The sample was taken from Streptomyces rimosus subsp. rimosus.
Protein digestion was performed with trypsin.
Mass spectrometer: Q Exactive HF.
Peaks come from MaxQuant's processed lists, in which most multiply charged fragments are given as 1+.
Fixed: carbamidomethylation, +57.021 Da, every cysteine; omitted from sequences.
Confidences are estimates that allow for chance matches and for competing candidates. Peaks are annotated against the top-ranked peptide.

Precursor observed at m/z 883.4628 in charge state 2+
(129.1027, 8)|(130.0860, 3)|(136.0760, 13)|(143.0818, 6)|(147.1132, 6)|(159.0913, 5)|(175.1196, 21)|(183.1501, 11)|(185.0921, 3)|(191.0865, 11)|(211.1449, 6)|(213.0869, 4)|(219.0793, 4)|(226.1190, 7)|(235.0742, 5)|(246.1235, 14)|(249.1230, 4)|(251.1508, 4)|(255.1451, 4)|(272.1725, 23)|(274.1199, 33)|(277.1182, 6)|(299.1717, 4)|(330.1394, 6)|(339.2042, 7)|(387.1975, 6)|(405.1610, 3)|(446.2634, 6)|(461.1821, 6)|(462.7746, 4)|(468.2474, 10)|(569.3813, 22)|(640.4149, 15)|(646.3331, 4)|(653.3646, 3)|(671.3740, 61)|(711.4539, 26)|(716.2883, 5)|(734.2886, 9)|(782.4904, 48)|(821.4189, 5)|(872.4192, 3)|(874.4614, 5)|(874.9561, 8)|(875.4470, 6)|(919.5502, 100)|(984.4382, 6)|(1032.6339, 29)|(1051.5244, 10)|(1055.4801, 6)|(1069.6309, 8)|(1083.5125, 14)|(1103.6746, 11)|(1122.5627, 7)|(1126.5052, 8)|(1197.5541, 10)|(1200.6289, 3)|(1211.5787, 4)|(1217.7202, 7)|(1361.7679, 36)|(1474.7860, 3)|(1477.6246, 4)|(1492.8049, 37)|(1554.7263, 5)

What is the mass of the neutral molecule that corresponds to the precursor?
1764.911 Da, the result of (m/z minus 1.00728) times 2.

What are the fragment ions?
175.1196 (y1+), 569.3813 (y5+), 640.4149 (y6+), 711.4539 (y7+), 782.4904 (y8+), 919.5502 (y9+), 1032.6339 (y10+), 1103.6746 (y11+), 1217.7202 (y12+), 1361.7679 (y14+), 1492.8049 (y15+), 274.1199 (b2+), 405.1610 (b3+), 734.2886 (b7+), 984.4382 (b9+), 1055.4801 (b10+), 1126.5052 (b11+), 1197.5541 (b12+), 1474.7860 (y15-H2O+), 716.2883 (b7-H2O+), 246.1235 (a2+), 874.4614 (precursor-H2O++), 874.9561 (precursor-NH3++), 143.0818 (internal AA), 183.1501 (internal PI-CO), 211.1449 (internal PI), 251.1508 (internal IH), 299.1717 (internal NAI), 330.1394 (internal GSNA), 159.0913 (immonium W)

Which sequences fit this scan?
SWMGSNAIHAAAPILAR
Estimated confidence: 99%

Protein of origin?
Succinyl-diaminopimelate desuccinylase (dapE3, A0ABY3YYV3), residues 192 to 208.

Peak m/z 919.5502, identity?
m/z 919.5502 is identified as y9+, representing the last 9 residues (HAAAPILAR), charge 1+.

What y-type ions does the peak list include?
y1, y5, y6, y7, y8, y9, y10, y11, y12, y14 and y15.

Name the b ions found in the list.
b2, b3, b7, b9, b10, b11 and b12.